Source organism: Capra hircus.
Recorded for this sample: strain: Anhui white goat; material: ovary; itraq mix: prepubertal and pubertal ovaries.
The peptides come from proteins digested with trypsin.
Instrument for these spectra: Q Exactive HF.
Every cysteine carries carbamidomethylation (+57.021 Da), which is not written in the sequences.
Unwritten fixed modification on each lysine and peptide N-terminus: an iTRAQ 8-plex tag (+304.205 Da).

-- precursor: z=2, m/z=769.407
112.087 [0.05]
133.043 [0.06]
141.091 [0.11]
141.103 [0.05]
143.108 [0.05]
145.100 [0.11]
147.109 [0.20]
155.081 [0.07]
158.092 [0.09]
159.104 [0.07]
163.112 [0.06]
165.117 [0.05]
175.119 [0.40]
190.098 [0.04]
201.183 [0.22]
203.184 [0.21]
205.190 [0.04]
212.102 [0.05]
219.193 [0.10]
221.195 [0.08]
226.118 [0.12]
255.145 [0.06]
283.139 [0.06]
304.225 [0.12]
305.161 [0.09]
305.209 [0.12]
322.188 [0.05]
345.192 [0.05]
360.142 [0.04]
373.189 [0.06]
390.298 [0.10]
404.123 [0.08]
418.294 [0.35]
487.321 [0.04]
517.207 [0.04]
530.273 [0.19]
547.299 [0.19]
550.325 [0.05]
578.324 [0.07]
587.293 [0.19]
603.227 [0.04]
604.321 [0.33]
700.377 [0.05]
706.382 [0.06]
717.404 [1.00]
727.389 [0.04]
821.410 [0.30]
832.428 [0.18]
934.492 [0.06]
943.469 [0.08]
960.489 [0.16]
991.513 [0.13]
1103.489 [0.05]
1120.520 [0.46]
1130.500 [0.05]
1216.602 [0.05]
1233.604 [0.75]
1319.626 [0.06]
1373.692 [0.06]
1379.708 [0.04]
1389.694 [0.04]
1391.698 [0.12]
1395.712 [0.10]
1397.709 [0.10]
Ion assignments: 112.087: R-NH3 immonium | 133.043: C(cam) immonium | 155.081: int. GP | 158.092: y1-NH3+ | 175.119: y1+ | 212.102: int. GPG | 226.118: int. PGA | 283.139: int. GPGA | 305.161: y2-NH3+ | 305.209: intact tag | 322.188: y2+ | 373.189: int. PGAF | 390.298: a1+ | 404.123: int. CQD | 418.294: b1+ | 517.207: int. CQDL | 530.273: y5-NH3+ | 547.299: y5+ | 550.325: a2+ | 578.324: b2+ | 587.293: y6-NH3+ | 604.321: y6+ | 700.377: y7-NH3+ | 706.382: b3+ | 717.404: y7+ | 821.410: b4+ | 832.428: y8+ | 934.492: b5+ | 943.469: y9-NH3+ | 960.489: y9+ | 991.513: b6+ | 1103.489: y10-NH3+ | 1120.520: y10+
Top candidate: LCQDLGPGAFR - very strong
PTMs: only the fixed ones; Molecular formula: C60[13C]7H108N19[15N]O19S; Calculated mass: 1536.8026 Da; Matched intensity: 63%; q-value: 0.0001